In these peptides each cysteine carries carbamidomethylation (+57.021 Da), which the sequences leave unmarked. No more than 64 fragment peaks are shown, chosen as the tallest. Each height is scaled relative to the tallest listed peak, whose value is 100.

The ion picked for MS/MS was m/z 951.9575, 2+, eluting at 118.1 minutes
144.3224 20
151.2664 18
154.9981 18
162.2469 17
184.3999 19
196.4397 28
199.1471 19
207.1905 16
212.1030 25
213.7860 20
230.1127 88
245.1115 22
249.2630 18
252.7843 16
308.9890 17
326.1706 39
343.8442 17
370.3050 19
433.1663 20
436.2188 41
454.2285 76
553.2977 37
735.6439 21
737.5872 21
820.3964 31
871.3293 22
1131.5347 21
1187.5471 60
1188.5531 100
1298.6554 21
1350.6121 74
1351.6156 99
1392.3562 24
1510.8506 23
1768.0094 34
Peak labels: 820.3964 = y(6), 1187.5471 = y(9), 1350.6121 = y(10), 326.1706 = b(3), 454.2285 = b(4), 553.2977 = b(5), 436.2188 = b(4)-H2O, 1351.6156 = y(10) isotope
Candidate: (pyro)-QITQVYGFYDECLRK
Est. probability: 0.90
Mods: cyclisation to pyroglutamate on the N-terminus; Calculated monoisotopic mass: 1901.8982 Da; Precursor mass error: +1.2 ppm; Intensity explained: 39%; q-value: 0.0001; Measured neutral mass: 1901.900 Da; Order taken from the database: Q1-T3, G7-Y9, D10-K15

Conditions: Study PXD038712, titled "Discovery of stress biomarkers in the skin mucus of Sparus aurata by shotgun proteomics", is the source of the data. Sample source (organism): Sparus aurata. Sample conditions: material: skin mucus; treatment: hypoxia. Proteins were proteolysed with trypsin. Run on Q Exactive.